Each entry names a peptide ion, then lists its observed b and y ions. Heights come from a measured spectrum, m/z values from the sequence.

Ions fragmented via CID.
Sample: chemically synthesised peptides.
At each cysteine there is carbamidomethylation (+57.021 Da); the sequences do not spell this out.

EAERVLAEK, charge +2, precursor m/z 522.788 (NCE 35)
201.0870:60 "b2"; 276.1554:160 "y2"; 330.1296:40 "b3"; 347.1925:370 "y3"; 349.6952:40 "b6 2+"
358.2267:130 "y6 2+"; 385.2138:20 "b7 2+"; 422.7480:70 "y7 2+"; 449.7351:30 "b8 2+"; 458.2665:639 "y8 2+"
460.2766:130 "y4"; 486.2307:120 "b4"; 559.3450:90 "y5"; 585.2991:70 "b5"; 698.3832:490 "b6"
715.4461:150 "y6"; 769.4203:599 "b7"; 844.4887:40 "y7"; 898.4629:999 "b8"; 915.5258:10 "y8"

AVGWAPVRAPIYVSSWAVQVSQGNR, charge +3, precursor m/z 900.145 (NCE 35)
289.1619:20 "y2"; 346.1833:130 "y3"; 414.2136:20 "b4"; 454.7587:10 "b9 2+"; 474.2419:200 "y4"
479.7569:20 "y9 2+"; 485.2507:30 "b5"; 503.2851:10 "b10 2+"; 561.2739:539 "y5"; 572.7965:20 "y10 2+"
582.3035:30 "b6"; 641.3588:60 "b12 2+"; 659.8286:110 "y12 2+"; 660.3423:260 "y6"; 681.3719:20 "b7"
690.8929:50 "b13 2+"; 734.4090:60 "b14 2+"; 777.9250:40 "b15 2+"; 788.4009:350 "y7"; 790.8944:60 "y14 2+"
837.4730:40 "b8"; 847.4365:40 "y15 2+"; 870.9647:250 "b16 2+"; 887.4694:250 "y8"; 906.4832:90 "b17 2+"
908.5101:40 "b9"; 931.4814:30 "y17 2+"; 956.0174:460 "b18 2+"; 958.5065:180 "y9"; 1005.5629:40 "b10"
1009.5320:20 "y18 2+"; 1020.0467:410 "b19 2+"; 1069.5809:999 "b20 2+"; 1107.5925:110 "y20 2+"; 1113.0969:450 "b21 2+"
1118.6470:50 "b11"; 1143.1111:90 "y21 2+"; 1144.5858:100 "y10"; 1177.1262:569 "b22 2+"; 1205.6370:170 "b23 2+"
1231.6178:40 "y11"; 1236.1508:20 "y22 2+"; 1262.6584:280 "b24 2+"; 1264.6615:50 "y23 2+"; 1281.7102:30 "b12"
1318.6498:40 "y12"; 1380.7787:50 "b13"; 1467.8107:10 "b14"; 1554.8428:30 "b15"; 1911.0276:10 "b18"

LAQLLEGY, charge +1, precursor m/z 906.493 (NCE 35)
313.1870:120 "b3"; 368.1452:20 "y3"; 426.2711:180 "b4"; 481.2293:60 "y4"; 539.3552:460 "b5"
594.3134:160 "y5"; 668.3978:999 "b6"; 722.3719:140 "y6"; 725.4192:759 "b7"; 793.4091:10 "y7"

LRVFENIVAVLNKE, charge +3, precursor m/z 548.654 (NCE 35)
276.1554:10 "y2"; 301.6790:40 "y5 2+"; 337.1976:40 "y6 2+"; 369.2609:10 "b3"; 380.2110:20 "b6 2+"
386.7318:100 "y7 2+"; 390.1983:150 "y3"; 436.7531:240 "b7 2+"; 443.2738:20 "y8 2+"; 486.2873:420 "b8 2+"
500.2953:100 "y9 2+"; 503.2824:270 "y4"; 516.3293:40 "b4"; 521.8058:260 "b9 2+"; 571.3400:310 "b10 2+"
602.3508:180 "y5"; 627.8821:250 "b11 2+"; 645.3719:20 "b5"; 673.3879:380 "y6"; 684.9036:80 "b12 2+"
748.9510:999 "b13 2+"; 759.4148:40 "b6"; 765.9355:20 "y13 2+"; 772.4564:120 "y7"; 872.4988:180 "b7"
971.5673:40 "b8"; 1042.6044:30 "b9"; 1141.6729:40 "b10"; 1254.7568:10 "b11"

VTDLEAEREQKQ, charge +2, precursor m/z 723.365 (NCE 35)
275.1714:100 "y2"; 316.1503:150 "b3"; 403.2299:90 "y3"; 409.2118:20 "y6 2+"; 429.2344:110 "b4"
509.2516:70 "y8 2+"; 522.2538:40 "b9 2+"; 532.2725:70 "y4"; 558.2770:220 "b5"; 565.7936:689 "y9 2+"
586.2831:80 "b10 2+"; 623.3071:380 "y10 2+"; 629.3141:120 "b6"; 650.3306:320 "b11 2+"; 673.8309:340 "y11 2+"
688.3737:350 "y5"; 758.3567:80 "b7"; 817.4163:220 "y6"; 888.4534:539 "y7"; 914.4578:260 "b8"
1017.4960:350 "y8"; 1043.5004:619 "b9"; 1130.5801:50 "y9"; 1171.5590:999 "b10"; 1245.6069:90 "y10"
1299.6539:390 "b11"

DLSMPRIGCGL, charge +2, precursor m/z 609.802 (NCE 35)
189.1234:10 "y2"; 229.1183:110 "b2"; 316.1503:170 "b3"; 338.1840:60 "y6 2+"; 349.1540:30 "y3"
350.6760:20 "b6 2+"; 386.7104:100 "y7 2+"; 406.1755:50 "y4"; 407.2180:20 "b7 2+"; 435.7287:20 "b8 2+"
447.1908:70 "b4"; 452.2306:120 "y8 2+"; 495.7466:230 "y9 2+"; 515.7441:50 "b9 2+"; 519.2595:60 "y5"
544.2435:829 "b5"; 552.2886:120 "y10 2+"; 675.3607:40 "y6"; 700.3447:70 "b6"; 772.4134:999 "y7"
813.4287:100 "b7"; 870.4502:30 "b8"; 903.4539:130 "y8"; 990.4860:200 "y9"; 1030.4808:20 "b9"
1087.5023:80 "b10"

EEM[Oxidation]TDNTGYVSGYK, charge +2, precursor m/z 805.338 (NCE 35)
310.1761:65 "y2"; 367.1976:239 "y3"; 406.1279:43 "b3"; 454.2296:999 "y4"; 553.2980:652 "y5"
622.2025:43 "b5"; 676.2953:391 "y12 2+"; 716.3614:261 "y6"; 736.2454:43 "b6"; 740.8167:22 "y13 2+"
773.3828:869 "y7"; 837.2931:65 "b7"; 874.4305:434 "y8"; 988.4734:500 "y9"; 1057.3779:43 "b9"
1103.5004:348 "y10"; 1156.4463:130 "b10"; 1204.5481:391 "y11"; 1243.4783:43 "b11"; 1351.5835:43 "y12"
1463.5631:65 "b13"

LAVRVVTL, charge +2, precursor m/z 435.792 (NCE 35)
132.1019:90 "y1"; 185.1284:140 "b2"; 233.1496:699 "y2"; 270.1868:20 "b5 2+"; 284.1969:30 "b3"
319.7210:30 "b6 2+"; 332.2180:40 "y3"; 343.7316:10 "y6 2+"; 370.2449:749 "b7 2+"; 379.2502:190 "y7 2+"
440.2980:20 "b4"; 539.3664:80 "b5"; 587.3875:230 "y5"; 638.4348:999 "b6"; 686.4559:370 "y6"
739.4825:440 "b7"; 757.4930:70 "y7"

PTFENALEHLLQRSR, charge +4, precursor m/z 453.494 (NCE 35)
199.1077:70 "b2"; 303.8508:150 "y7 3+"; 346.1761:20 "b3"; 408.2387:50 "y10 3+"; 446.2530:100 "y11 3+"
475.2187:40 "b4"; 489.2672:30 "y12 3+"; 520.2458:549 "b9 2+"; 538.2900:999 "y13 3+"; 546.3107:20 "y4"
571.9725:609 "y14 3+"; 576.3358:320 "y9 2+"; 576.7878:290 "b10 2+"; 589.2617:100 "b5"; 611.8544:130 "y10 2+"
659.3947:20 "y5"; 660.2988:190 "b6"; 668.8759:460 "y11 2+"; 733.3972:400 "y12 2+"; 773.3828:20 "b7"
806.9313:30 "y13 2+"